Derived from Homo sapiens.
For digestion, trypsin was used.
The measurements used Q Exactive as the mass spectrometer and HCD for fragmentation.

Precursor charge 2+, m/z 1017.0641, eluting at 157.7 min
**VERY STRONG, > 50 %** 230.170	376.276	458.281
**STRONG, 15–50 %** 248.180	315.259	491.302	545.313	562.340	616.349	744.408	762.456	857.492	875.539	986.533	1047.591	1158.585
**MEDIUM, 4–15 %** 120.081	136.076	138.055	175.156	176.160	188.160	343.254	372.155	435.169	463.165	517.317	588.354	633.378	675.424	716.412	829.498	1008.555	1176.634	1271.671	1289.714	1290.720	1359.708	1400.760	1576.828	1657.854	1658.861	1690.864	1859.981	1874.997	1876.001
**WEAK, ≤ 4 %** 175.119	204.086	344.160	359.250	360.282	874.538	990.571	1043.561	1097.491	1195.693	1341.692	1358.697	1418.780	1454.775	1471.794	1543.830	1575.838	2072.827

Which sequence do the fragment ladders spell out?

The precursor m/z of 1017.0641 at charge 2+ translates to a neutral mass of 2032.114 Da.

y ions in order from the C-terminus, measured from water plus a proton (19.018):
y1 376.276: +357.258 = K(+229.16)
y2 491.302: +115.026 = D
y3 562.340: +71.038 = A
y4 675.424: +113.084 = L/I
y5 762.456: +87.032 = S
y6 875.539: +113.083 = L/I
y7 990.571: +115.032 = D
y8 1047.591: +57.020 = G
y9 1176.634: +129.043 = E
y10 1289.714: +113.080 = L/I
y(n) 1575.838: +286.124 = residues left unassigned
y(n) 1690.864: +115.026 = D
Beyond the last y ion, up to the whole peptide (MH+): 342.26 = L/I with the terminal +229.16

Here is the b series, read from the N-terminus and starting from a proton (1.007):
b1 343.254: +342.247 = L/I with the terminal +229.16
b2 458.281: +115.027 = D
b3 545.313: +87.032 = S
b4 616.349: +71.036 = A
b5 744.408: +128.059 = Q
b6 857.492: +113.084 = L/I
b7 986.533: +129.041 = E
b8 1043.561: +57.028 = G
b9 1158.585: +115.024 = D
b10 1271.671: +113.086 = L/I
b11 1358.697: +87.026 = S
b12 1471.794: +113.097 = L/I
b(n) 1657.854: +186.060 = a mass that would fit W, or A + D, or E + G
Last b ion to MH+ minus water: 357.26 = K(+229.16)

For the matched peptide, [TMT6plex]-LDSAQLEGDLSLADK[TMT6plex], the calculated mass is 2032.109 Da. Telling L from I takes more than these masses.

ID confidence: firm
Ions assigned: 230.170 = intact tag; 315.259 = a1; 343.254 = b1; 359.250 = y1-NH3; 376.276 = y1; 458.281 = b2; 491.302 = y2; 517.317 = a3; 545.313 = b3; 562.340 = y3; 588.354 = a4; 616.349 = b4; 675.424 = y4; 716.412 = a5; 744.408 = b5; 762.456 = y5; 829.498 = a6; 857.492 = b6; 875.539 = y6; 986.533 = b7; 990.571 = y7; 1008.555 = precursor-NH3(2+); 1043.561 = b8; 1047.591 = y8; 1158.585 = b9; 1176.634 = y9; 1271.671 = b10; 1289.714 = y10; 1290.720 = y10+i; 1358.697 = b11; 1471.794 = b12; 1575.838 = y13; 1576.828 = y13+i; 1657.854 = b14; 1658.861 = b14+i; 1690.864 = y14